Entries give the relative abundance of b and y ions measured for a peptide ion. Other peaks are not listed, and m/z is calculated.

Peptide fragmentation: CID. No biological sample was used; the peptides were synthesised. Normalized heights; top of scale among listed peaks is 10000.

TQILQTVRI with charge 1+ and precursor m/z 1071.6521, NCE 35
[343.198]=1758 "b3"
[387.271]=723 "y3"
[456.282]=1382 "b4"
[488.319]=726 "y4"
[584.340]=1141 "b5"
[616.378]=1074 "y5"
[685.388]=1023 "b6"
[729.462]=1169 "y6"
[784.456]=753 "b7"
[842.546]=1003 "y7"
[940.557]=10000 "b8"
[970.604]=1504 "y8"

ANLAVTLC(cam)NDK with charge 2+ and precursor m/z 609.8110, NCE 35
[186.087]=697 "b2"
[262.140]=269 "y2"
[299.171]=2067 "b3"
[325.152]=626 "y5 2+"
[370.208]=2041 "b4"
[375.676]=68 "y6 2+"
[376.183]=829 "y3"
[425.210]=155 "y7 2+"
[469.277]=3506 "b5"
[517.271]=841 "y9 2+"
[536.213]=3389 "y4"
[570.325]=944 "b6"
[574.292]=775 "y10 2+"
[649.297]=2534 "y5"
[683.409]=869 "b7"
[750.345]=10000 "y6"
[843.439]=348 "b8"
[849.413]=6274 "y7"
[920.451]=3806 "y8"
[957.482]=219 "b9"
[1033.535]=933 "y9"
[1072.509]=225 "b10"
[1147.578]=7 "y10"

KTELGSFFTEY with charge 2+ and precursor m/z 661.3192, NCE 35
[230.150]=156 "b2"
[265.153]=7 "b5 2+"
[308.669]=6 "b6 2+"
[311.124]=1147 "y2"
[359.193]=859 "b3"
[382.203]=32 "b7 2+"
[412.171]=2233 "y3"
[455.737]=94 "b8 2+"
[472.277]=2137 "b4"
[506.261]=795 "b9 2+"
[529.298]=928 "b5"
[559.240]=2347 "y4"
[570.782]=6216 "b10 2+"
[616.330]=2369 "b6"
[706.308]=1621 "y5"
[763.398]=3960 "b7"
[793.340]=428 "y6"
[850.362]=1774 "y7"
[910.467]=6489 "b8"
[963.446]=1340 "y8"
[1011.515]=5972 "b9"
[1092.488]=266 "y9"
[1140.557]=10000 "b10"
[1193.536]=23 "y10"

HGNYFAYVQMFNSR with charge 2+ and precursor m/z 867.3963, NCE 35
[262.151]=80 "y2"
[309.131]=607 "b3"
[376.194]=1561 "y3"
[427.185]=433 "b7 2+"
[441.219]=38 "y7 2+"
[472.194]=2822 "b4"
[523.262]=5244 "y4"
[558.269]=384 "y9 2+"
[606.269]=4624 "b10 2+"
[619.262]=4197 "b5"
[631.803]=417 "y10 2+"
[654.303]=4607 "y5"
[690.299]=3967 "b6"
[713.335]=634 "y11 2+"
[770.356]=301 "y12 2+"
[780.340]=991 "b13 2+"
[782.361]=8281 "y6"
[798.867]=974 "y13 2+"
[853.363]=4534 "b7"
[881.430]=6138 "y7"
[952.431]=4302 "b8"
[1044.493]=9438 "y8"
[1080.490]=3845 "b9"
[1115.530]=10000 "y9"
[1211.530]=3079 "b10"
[1262.599]=9336 "y10"
[1358.599]=901 "b11"
[1425.662]=4829 "y11"
[1472.642]=459 "b12"
[1539.705]=5664 "y12"
[1559.674]=973 "b13"
[1596.726]=2495 "y13"

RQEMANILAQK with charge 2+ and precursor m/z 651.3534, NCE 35
[275.171]=807 "y2"
[285.167]=463 "b2"
[308.647]=371 "b5 2+"
[343.713]=36 "y6 2+"
[346.208]=3621 "y3"
[379.232]=51 "y7 2+"
[414.210]=922 "b3"
[422.211]=3000 "b7 2+"
[459.293]=2852 "y4"
[478.753]=1367 "b8 2+"
[514.271]=606 "b9 2+"
[545.250]=8940 "b4"
[572.377]=680 "y5"
[573.303]=590 "y10 2+"
[578.301]=348 "b10 2+"
[616.287]=1667 "b5"
[686.420]=1266 "y6"
[730.330]=2377 "b6"
[757.457]=271 "y7"
[843.414]=10000 "b7"
[888.497]=764 "y8"
[956.498]=9282 "b8"
[1027.535]=8706 "b9"
[1145.598]=414 "y10"
[1155.594]=4460 "b10"

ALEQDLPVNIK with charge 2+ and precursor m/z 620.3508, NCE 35
[185.128]=238 "b2"
[260.197]=338 "y2"
[314.171]=514 "b3"
[342.226]=10 "y6 2+"
[374.240]=853 "y3"
[442.230]=483 "b4"
[463.769]=303 "y8 2+"
[473.308]=210 "y4"
[528.290]=2477 "y9 2+"
[557.257]=1261 "b5"
[570.361]=10000 "y5"
[584.832]=354 "y10 2+"
[670.341]=3237 "b6"
[683.445]=2040 "y6"
[767.393]=99 "b7"
[798.472]=2646 "y7"
[866.462]=547 "b8"
[926.531]=2263 "y8"
[980.505]=466 "b9"
[1055.573]=958 "y9"
[1093.589]=729 "b10"

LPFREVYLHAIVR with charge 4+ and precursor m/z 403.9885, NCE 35
[175.119]=96 "y1"
[194.139]=9 "y3 2+"
[199.127]=22 "y5 3+"
[211.144]=79 "b2"
[229.658]=65 "y4 2+"
[274.187]=79 "y2"
[291.176]=21 "y7 3+"
[298.187]=94 "y5 2+"
[322.182]=19 "b5 2+"
[324.199]=28 "y8 3+"
[354.729]=20 "y6 2+"
[358.213]=87 "b3"
[367.213]=17 "y9 3+"
[371.716]=115 "b6 2+"
[385.882]=509 "b9 3+"
[387.271]=197 "y3"
[409.561]=28 "b10 3+"
[419.247]=41 "y10 3+"
[436.261]=106 "y7 2+"
[447.256]=18 "b11 3+"
[453.248]=30 "b7 2+"
[458.309]=208 "y4"
[480.278]=22 "b12 3+"
[485.795]=64 "y8 2+"
[500.621]=10000 "y12 3+"
[514.314]=75 "b4"
[578.319]=49 "b9 2+"
[595.367]=33 "y5"
[613.838]=34 "b10 2+"
[628.367]=6 "y10 2+"
[643.356]=5 "b5"
[670.380]=2 "b11 2+"
[701.901]=1 "y11 2+"
[708.452]=10 "y6"
[719.914]=1 "b12 2+"
[742.425]=4 "b6"
[750.428]=1 "y12 2+"
[905.488]=29 "b7"
[1018.572]=4 "b8"

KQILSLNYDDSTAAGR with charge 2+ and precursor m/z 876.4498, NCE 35
[257.161]=134 "b2"
[303.178]=364 "y3"
[370.245]=990 "b3"
[374.215]=407 "y4"
[475.262]=440 "y5"
[478.209]=68 "y9 2+"
[483.329]=1670 "b4"
[535.231]=487 "y10 2+"
[538.293]=108 "b9 2+"
[562.294]=5513 "y6"
[570.361]=943 "b5"
[591.773]=77 "y11 2+"
[595.806]=4 "b10 2+"
[635.289]=132 "y12 2+"
[639.322]=25 "b11 2+"
[677.321]=4172 "y7"
[683.445]=2131 "b6"
[691.831]=122 "y13 2+"
[725.365]=29 "b13 2+"
[748.373]=130 "y14 2+"
[789.394]=87 "b15 2+"
[792.348]=3376 "y8"
[797.488]=907 "b7"
[812.402]=1439 "y15 2+"
[955.412]=4756 "y9"
[960.551]=983 "b8"
[1069.454]=9106 "y10"
[1075.578]=2683 "b9"
[1182.539]=4941 "y11"
[1190.605]=3413 "b10"
[1269.571]=10000 "y12"
[1277.637]=228 "b11"
[1378.685]=178 "b12"
[1382.655]=5566 "y13"
[1449.722]=363 "b13"
[1495.739]=4094 "y14"
[1520.759]=623 "b14"
[1577.781]=195 "b15"
[1623.797]=605 "y15"

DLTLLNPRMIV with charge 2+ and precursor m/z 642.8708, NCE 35
[229.118]=305 "b2"
[231.170]=179 "y2"
[308.186]=1 "y5 2+"
[330.166]=1180 "b3"
[362.211]=194 "y3"
[365.207]=12 "y6 2+"
[421.749]=97 "y7 2+"
[443.250]=1654 "b4"
[462.269]=193 "b8 2+"
[478.292]=202 "y8 2+"
[527.789]=2795 "b9 2+"
[528.815]=3401 "y9 2+"
[556.334]=4941 "b5"
[584.331]=5718 "b10 2+"
[615.365]=8101 "y5"
[670.377]=2671 "b6"
[729.408]=10000 "y6"
[767.430]=141 "b7"
[842.492]=5225 "y7"
[923.531]=756 "b8"
[955.576]=1544 "y8"
[1054.571]=2269 "b9"
[1056.623]=690 "y9"
[1167.655]=337 "b10"
[1169.708]=18 "y10"

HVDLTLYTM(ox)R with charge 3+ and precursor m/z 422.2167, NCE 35
[175.119]=357 "y1"
[176.584]=21 "b3 2+"
[212.105]=665 "y3 2+"
[233.126]=1277 "b4 2+"
[237.135]=71 "b2"
[283.650]=1487 "b5 2+"
[293.636]=7202 "y4 2+"
[322.154]=1142 "y2"
[340.192]=2764 "b6 2+"
[350.178]=4333 "y5 2+"
[352.162]=156 "b3"
[400.702]=603 "y6 2+"
[423.202]=77 "y3"
[457.244]=98 "y7 2+"
[465.246]=980 "b4"
[472.248]=1593 "b8 2+"
[514.758]=101 "y8 2+"
[545.766]=191 "b9 2+"
[564.292]=72 "y9 2+"
[566.293]=4646 "b5"
[586.265]=10000 "y4"
[679.377]=6934 "b6"
[699.349]=950 "y5"
[842.441]=220 "b7"

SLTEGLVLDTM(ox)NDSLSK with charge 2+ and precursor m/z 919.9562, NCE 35
[302.171]=81 "b3"
[347.229]=219 "y3"
[431.214]=115 "b4"
[434.261]=524 "y4"
[456.211]=14 "y8 2+"
[488.235]=81 "b5"
[513.724]=43 "y9 2+"
[549.288]=373 "y5"
[570.266]=76 "y10 2+"
[601.319]=944 "b6"
[619.800]=87 "y11 2+"
[663.331]=838 "y6"
[676.342]=16 "y12 2+"
[700.388]=2111 "b7"
[704.853]=57 "y13 2+"
[769.374]=520 "y14 2+"
[810.366]=1172 "y7"
[813.472]=1559 "b8"
[819.898]=778 "y15 2+"
[876.440]=100 "y16 2+"
[911.414]=3672 "y8"
[928.499]=166 "b9"
[1026.441]=7935 "y9"
[1029.546]=504 "b10"
[1139.525]=10000 "y10"
[1176.582]=284 "b11"
[1238.593]=4243 "y11"
[1290.625]=254 "b12"
[1351.677]=439 "y12"
[1405.651]=455 "b13"
[1408.699]=962 "y13"
[1492.684]=335 "b14"
[1537.741]=92 "y14"
[1605.768]=696 "b15"
[1638.789]=65 "y15"
[1692.800]=263 "b16"

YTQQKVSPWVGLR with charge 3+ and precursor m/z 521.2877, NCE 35
[173.116]=10 "y3 2+"
[175.119]=182 "y1"
[222.650]=130 "y4 2+"
[265.118]=1160 "b2"
[288.203]=147 "y2"
[315.690]=334 "y5 2+"
[325.169]=142 "b5 2+"
[345.224]=3059 "y3"
[364.216]=10000 "y6 2+"
[374.703]=1014 "b6 2+"
[393.177]=186 "b3"
[407.732]=2725 "y7 2+"
[418.219]=2219 "b7 2+"
[444.293]=2837 "y4"
[457.266]=415 "y8 2+"
[466.745]=1322 "b8 2+"
[559.785]=1372 "b9 2+"
[585.343]=1858 "y10 2+"
[609.319]=1853 "b10 2+"
[630.372]=1257 "y5"
[637.830]=91 "b11 2+"
[649.330]=7764 "b5"
[649.372]=7764 "y11 2+"
[694.372]=124 "b12 2+"
[699.896]=2174 "y12 2+"
[727.425]=4109 "y6"
[748.399]=1362 "b6"
[814.457]=1266 "y7"
[835.431]=3262 "b7"
[913.525]=166 "y8"
[932.484]=5 "b8"
[1041.620]=29 "y9"
[1118.563]=140 "b9"
[1274.653]=5 "b11"

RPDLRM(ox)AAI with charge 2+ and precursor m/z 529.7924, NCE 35
[203.139]=134 "y2"
[254.161]=4106 "b2"
[274.176]=25 "y3"
[289.160]=63 "y5 2+"
[319.690]=659 "b5 2+"
[369.188]=10000 "b3"
[393.208]=745 "b6 2+"
[403.215]=157 "y7 2+"
[421.212]=288 "y4"
[428.727]=798 "b7 2+"
[451.742]=315 "y8 2+"
[464.245]=4951 "b8 2+"
[482.272]=487 "b4"
[577.313]=423 "y5"
[638.373]=443 "b5"
[690.397]=9077 "y6"
[805.424]=2546 "y7"
[856.446]=18 "b7"
[902.476]=874 "y8"
[927.483]=103 "b8"